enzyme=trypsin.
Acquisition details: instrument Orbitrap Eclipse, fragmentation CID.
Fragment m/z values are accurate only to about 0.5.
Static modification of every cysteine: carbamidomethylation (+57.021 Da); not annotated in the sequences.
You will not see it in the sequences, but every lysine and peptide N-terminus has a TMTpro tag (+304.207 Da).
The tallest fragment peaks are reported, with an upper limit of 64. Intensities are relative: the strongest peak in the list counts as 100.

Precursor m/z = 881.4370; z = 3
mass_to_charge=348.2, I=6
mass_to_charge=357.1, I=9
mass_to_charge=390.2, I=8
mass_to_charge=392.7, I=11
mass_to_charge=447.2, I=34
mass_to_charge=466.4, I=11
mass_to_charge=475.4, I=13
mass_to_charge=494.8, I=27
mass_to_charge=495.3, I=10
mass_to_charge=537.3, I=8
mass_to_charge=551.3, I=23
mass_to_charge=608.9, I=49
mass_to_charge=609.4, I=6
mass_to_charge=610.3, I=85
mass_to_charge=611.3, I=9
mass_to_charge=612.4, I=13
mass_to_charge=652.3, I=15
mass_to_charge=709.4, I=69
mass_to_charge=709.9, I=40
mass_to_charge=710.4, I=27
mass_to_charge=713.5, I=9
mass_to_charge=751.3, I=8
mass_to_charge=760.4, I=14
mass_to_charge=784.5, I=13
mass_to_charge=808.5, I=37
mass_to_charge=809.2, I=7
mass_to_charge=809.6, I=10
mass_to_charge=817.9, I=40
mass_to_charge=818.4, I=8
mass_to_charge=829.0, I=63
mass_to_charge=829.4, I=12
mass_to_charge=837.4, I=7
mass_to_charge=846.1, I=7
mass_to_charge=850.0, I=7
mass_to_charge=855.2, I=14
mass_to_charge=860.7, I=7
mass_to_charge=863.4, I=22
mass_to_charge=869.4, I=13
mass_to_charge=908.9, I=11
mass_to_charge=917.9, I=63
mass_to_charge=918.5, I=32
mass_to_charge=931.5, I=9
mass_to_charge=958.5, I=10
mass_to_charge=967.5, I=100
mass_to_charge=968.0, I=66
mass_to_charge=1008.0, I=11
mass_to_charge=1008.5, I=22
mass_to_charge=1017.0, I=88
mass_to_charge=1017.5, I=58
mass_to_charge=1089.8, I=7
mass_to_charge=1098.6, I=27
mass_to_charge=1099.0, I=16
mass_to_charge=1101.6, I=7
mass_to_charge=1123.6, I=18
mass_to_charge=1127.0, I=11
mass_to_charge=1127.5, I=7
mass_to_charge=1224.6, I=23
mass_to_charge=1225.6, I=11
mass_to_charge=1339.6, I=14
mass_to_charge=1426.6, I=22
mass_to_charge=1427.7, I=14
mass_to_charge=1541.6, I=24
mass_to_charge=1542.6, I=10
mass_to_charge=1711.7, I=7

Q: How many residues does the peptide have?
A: A total of 23 residues.

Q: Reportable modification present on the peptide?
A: No modification to report.

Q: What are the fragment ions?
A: 357.1 (b4^2), 390.2 (y4), 392.7 (b5^2), 447.2 (y5), 466.4 (b6^2), 475.4 (b2), 494.8 (b7^2), 551.3 (b8^2), 608.9 (b9^2), 610.3 (y6), 611.3 (y6 iso1), 612.4 (b3), 652.3 (b10^2), 709.4 (y7), 709.9 (b11^2), 713.5 (b4), 751.3 (b12-18^2), 760.4 (b12^2), 784.5 (b5), 808.5 (y8), 817.9 (b13^2), 908.9 (b15-18^2), 917.9 (b15^2), 931.5 (b6), 958.5 (b16-18^2), 967.5 (b16^2), 1008.0 (b17-18^2), 1008.5 (y10), 1017.0 (b17^2), 1089.8 (b18-18^2), 1098.6 (b18^2), 1101.6 (b8), 1123.6 (y11), 1127.0 (b19^2), 1224.6 (y12), 1225.6 (y12 iso1), 1339.6 (y13), 1426.6 (y14), 1427.7 (y14 iso1), 1541.6 (y15), 1542.6 (y15 iso1), 1711.7 (y17)

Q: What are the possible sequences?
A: AVHTAFGLDSDTDEAVVYGGTGR (0.99)

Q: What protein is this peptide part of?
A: Aspartokinase (KY5_4287, A0A291QCX7), residues 401 to 423.